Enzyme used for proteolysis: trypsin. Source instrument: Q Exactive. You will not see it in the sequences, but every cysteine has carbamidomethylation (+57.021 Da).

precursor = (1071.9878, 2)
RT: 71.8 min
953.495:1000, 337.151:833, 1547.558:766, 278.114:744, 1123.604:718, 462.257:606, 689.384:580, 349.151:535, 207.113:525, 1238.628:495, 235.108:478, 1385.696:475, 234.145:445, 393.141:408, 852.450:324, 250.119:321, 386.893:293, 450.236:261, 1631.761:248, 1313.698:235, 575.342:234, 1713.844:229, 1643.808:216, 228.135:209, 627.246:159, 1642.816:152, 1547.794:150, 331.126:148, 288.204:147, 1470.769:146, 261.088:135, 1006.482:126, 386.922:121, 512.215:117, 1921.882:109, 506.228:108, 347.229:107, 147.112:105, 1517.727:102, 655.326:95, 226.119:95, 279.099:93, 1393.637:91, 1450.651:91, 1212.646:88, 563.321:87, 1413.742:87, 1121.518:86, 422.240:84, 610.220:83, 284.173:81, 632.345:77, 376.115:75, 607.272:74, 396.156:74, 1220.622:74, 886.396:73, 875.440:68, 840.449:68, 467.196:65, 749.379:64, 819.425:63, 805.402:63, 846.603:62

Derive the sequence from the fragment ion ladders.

Precursor neutral mass is 2141.961 Da (m/z 1071.9878, charge state 2+).

Starting from water plus a proton (19.018), the y series reads from the C-terminus:
y1 147.112: +128.094 = K
y2 234.145: +87.033 = S
y3 347.229: +113.084 = L/I
y4 462.257: +115.028 = D
y5 575.342: +113.085 = L/I
y6 689.384: +114.042 = N
y7 852.450: +163.066 = Y
y8 953.495: +101.045 = T
y10 1123.604: +170.109 = possibly A + V, or G + L/I (order not shown)
y11 1238.628: +115.024 = D
y12 1385.696: +147.068 = F
y14 1631.761: +246.065 = possibly D + M (order not shown)
End of the y ladder to MH+: 511.21 = unidentified residues

b ions: N-terminus first, starting mass one proton (1.007):
b2 235.108: +234.101 = possibly A + Y, or F + S, or H + P (order not shown)
b3 349.151: +114.043 = N
b4 512.215: +163.064 = Y
b5 627.246: +115.031 = D

Joining the ladders at b 627.246 and y 1385.696: 131.03 = M

Together the steps give {234.101}NYDMFD{170.109}TYNLDLSK, with each open stretch written as its mass. Any L could be I.

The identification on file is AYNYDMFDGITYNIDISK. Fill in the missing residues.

AY accounts for the 234.101 gap (calc. 234.100).
GI accounts for the 170.109 gap (calc. 170.106).
Calculated mass 2141.962 Da; observed 2141.961 Da.

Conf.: high
Ion assignments: 147.112 y1, 207.113 a2, 228.135 internal NI, 234.145 y2, 235.108 b2, 250.119 internal YN-CO, 278.114 internal YN, 279.099 internal YD, 347.229 y3, 349.151 b3, 393.141 internal NYD, 462.257 y4, 506.228 internal YNID, 512.215 b4, 575.342 y5, 610.220 b5-NH3, 627.246 b5, 689.384 y6, 852.450 y7, 953.495 y8, 1123.604 y10, 1220.622 y11-H2O, 1238.628 y11, 1385.696 y12, 1631.761 y14